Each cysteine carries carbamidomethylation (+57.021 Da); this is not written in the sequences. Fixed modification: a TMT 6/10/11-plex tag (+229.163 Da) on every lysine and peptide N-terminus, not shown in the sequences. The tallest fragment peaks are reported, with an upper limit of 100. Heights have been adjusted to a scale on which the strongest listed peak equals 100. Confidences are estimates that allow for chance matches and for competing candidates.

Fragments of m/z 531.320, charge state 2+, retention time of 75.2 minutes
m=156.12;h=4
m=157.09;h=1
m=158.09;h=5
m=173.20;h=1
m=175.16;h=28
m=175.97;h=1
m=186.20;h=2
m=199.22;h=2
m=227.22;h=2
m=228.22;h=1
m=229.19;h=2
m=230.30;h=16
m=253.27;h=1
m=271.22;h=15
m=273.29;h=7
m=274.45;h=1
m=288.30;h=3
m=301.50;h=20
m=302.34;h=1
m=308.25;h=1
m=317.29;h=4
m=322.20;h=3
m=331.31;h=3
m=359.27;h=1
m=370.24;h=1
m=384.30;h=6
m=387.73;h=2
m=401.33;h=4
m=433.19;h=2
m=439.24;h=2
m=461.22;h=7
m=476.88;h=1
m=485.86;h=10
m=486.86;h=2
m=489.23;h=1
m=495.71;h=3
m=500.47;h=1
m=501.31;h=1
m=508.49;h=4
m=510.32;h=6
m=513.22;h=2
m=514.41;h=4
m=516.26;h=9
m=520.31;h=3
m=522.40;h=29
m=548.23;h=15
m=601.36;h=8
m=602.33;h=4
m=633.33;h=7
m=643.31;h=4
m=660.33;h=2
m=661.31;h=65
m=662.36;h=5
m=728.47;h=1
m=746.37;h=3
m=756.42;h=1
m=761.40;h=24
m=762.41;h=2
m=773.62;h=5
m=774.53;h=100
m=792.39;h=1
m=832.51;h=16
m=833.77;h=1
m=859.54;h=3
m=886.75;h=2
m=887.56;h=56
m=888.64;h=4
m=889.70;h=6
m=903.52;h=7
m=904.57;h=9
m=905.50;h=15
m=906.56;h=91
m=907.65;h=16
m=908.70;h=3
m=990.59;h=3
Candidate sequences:
- ACSLLLR (confidence 50%)
- ACSIILR (confidence 50%)
Marked peaks (first sequence): y(1) 175.16; y(2) 288.30; y(3) 401.33; y(4) 514.41; y(5) 601.36; y(5)(2+) 301.50; y(6) 761.40; b(2) 461.22; b(3) 548.23; b(4) 661.31; b(5) 774.53; b(6) 887.56; y(1)-NH3 158.09; y(2)-NH3 271.22; y(3)-NH3 384.30; b(4)-H2O 643.31; a(1) 273.29; a(2) 433.19; a(3) 520.31; a(4) 633.33; a(6) 859.54; p-H2O(2+) 522.40; y(5) M+1 602.33; b(4) M+1 662.36; y(6) M+1 762.41; b(6) M+1 888.64

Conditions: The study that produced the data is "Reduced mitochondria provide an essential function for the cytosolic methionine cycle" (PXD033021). The specimen is from Paratrimastix pyriformis. Recorded for this sample: material: cells; tmt channels: differential centrifugation subcellular fractions (LOPIT). Proteins were proteolysed with trypsin. Which instrument and fragmentation? Orbitrap Fusion and CID. Low-resolution MS/MS; allow 0.5 m/z on fragment masses.